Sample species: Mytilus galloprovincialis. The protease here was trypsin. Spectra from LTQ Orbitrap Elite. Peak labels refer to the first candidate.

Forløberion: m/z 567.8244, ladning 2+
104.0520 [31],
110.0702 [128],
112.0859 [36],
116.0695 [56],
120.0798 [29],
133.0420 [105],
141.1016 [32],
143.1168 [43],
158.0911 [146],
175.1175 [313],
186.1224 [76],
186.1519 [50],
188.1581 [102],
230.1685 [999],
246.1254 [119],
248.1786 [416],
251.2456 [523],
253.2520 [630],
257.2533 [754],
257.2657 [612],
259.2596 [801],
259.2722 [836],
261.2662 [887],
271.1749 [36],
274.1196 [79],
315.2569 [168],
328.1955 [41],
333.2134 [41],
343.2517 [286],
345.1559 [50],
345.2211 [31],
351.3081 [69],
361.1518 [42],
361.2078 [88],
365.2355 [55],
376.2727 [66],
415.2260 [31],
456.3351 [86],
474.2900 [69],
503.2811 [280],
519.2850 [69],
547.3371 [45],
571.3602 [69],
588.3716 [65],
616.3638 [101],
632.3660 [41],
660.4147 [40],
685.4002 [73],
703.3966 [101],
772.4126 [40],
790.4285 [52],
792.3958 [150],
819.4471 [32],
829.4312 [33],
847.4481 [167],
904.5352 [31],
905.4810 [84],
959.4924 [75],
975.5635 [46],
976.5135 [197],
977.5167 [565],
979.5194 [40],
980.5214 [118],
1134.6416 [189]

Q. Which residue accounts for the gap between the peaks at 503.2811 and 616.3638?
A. The peaks are 113.0827 apart, matching leucine or isoleucine (L/I) with residue mass 113.0841.

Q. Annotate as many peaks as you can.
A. [(175.1175, "y1"), (345.2211, "y3"), (519.2850, "y5"), (632.3660, "y6"), (792.3958, "y7"), (343.2517, "b1"), (503.2811, "b2"), (616.3638, "b3"), (703.3966, "b4"), (790.4285, "b5"), (847.4481, "b6"), (158.0911, "y1-NH3"), (271.1749, "y2-NH3"), (328.1955, "y3-NH3"), (415.2260, "y4-NH3"), (772.4126, "b5-H2O"), (829.4312, "b6-H2O"), (315.2569, "a1"), (588.3716, "a3"), (1134.6416, "p"), (112.0859, "R-NH3 immonium"), (133.0420, "C(cam) immonium"), (230.1685, "intact tag")]

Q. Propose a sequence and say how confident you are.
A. [TMT6plex]-LC[Carbamidomethyl]ISSGLR
Confidence: near certain, 99%

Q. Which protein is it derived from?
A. Mitochondrial potassium channel ATP-binding subunit (MGAL_10B066949, A0A8B6FTN0), residues 243 to 250.

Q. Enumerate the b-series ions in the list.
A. b1, b2, b3, b4, b5 and b6.

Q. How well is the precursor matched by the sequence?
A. Computed m/z 567.8288, giving -7.7 ppm error.

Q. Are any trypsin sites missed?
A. Missed sites: 0.